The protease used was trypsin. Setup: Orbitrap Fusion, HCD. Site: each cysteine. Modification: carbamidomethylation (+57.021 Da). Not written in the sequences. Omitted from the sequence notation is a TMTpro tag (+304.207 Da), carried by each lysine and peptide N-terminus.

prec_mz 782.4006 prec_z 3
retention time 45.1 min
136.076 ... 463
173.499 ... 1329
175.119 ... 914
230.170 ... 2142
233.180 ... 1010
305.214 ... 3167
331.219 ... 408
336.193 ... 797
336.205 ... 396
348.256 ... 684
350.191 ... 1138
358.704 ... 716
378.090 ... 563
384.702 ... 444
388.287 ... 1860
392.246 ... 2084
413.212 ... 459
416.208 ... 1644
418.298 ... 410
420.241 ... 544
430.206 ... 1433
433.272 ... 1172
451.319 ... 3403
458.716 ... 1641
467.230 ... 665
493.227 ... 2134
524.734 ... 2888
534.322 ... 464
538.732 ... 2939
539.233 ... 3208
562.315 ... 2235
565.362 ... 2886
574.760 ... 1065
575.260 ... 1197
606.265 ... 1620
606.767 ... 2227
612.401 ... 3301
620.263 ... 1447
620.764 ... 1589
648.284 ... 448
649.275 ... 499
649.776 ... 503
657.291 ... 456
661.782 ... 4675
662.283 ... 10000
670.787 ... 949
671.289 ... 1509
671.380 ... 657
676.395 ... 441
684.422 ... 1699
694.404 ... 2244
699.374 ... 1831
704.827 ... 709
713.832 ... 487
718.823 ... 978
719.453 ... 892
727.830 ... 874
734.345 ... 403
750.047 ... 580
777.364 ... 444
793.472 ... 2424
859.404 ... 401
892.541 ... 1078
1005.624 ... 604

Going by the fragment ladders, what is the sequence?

Taking the precursor at m/z 782.4006 with its charge of 3+, we get a neutral mass of 2344.180 Da.

For the y series, read from the C-terminus and start from water plus a proton (19.018):
y1 451.319: +432.301 = K(+304.21)
y2 565.362: +114.043 = N
y3 694.404: +129.042 = E
y4 793.472: +99.068 = V
y5 892.541: +99.069 = V
y6 1005.624: +113.083 = L/I
What remains between the final y ion and the whole peptide (MH+)? 1339.56 = a stretch of undetermined residues

Stepping through the b ions from the N-terminus, beginning from a proton (1.007):
b1 433.272: +432.265 = Q with the terminal +304.21
b2 562.315: +129.043 = E
b3 699.374: +137.059 = H
b4 859.404: +160.030 = C(+57.02)

Across the two ladders, b 859.404 to the complement of y 1005.624: 481.17 = a stretch of undetermined residues

Combined: QEHC(481.17 Da)LVVENK. These steps give only the mass of each gap. Leu and Ile weigh the same, so both are written L.

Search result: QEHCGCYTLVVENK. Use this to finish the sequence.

Gap 481.17 -> GC(+57.02)YT (481.163)
The whole peptide comes to 2344.180 Da, against 2344.180 measured.

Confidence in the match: 99%
Ion assignments: b8-H2O++ at 661.78; y1 at 451.32; b6++ isotope at 539.23; tag ion at 305.21; b6++ at 538.73; y2 at 565.36; y4 at 793.47; y3 at 694.40; b2 at 562.32; b3 at 699.37; b5++ at 458.72; b7++ isotope at 620.76; b8++ isotope at 671.29; b7++ at 620.26; b4++ at 430.21; b1 at 433.27; b3++ at 350.19; y5 at 892.54; b8++ at 670.79; a3 at 671.38; y6 at 1005.62; int CGC at 378.09; a2 at 534.32; immonium Y at 136.08; y3-H2O at 676.40; b4 at 859.40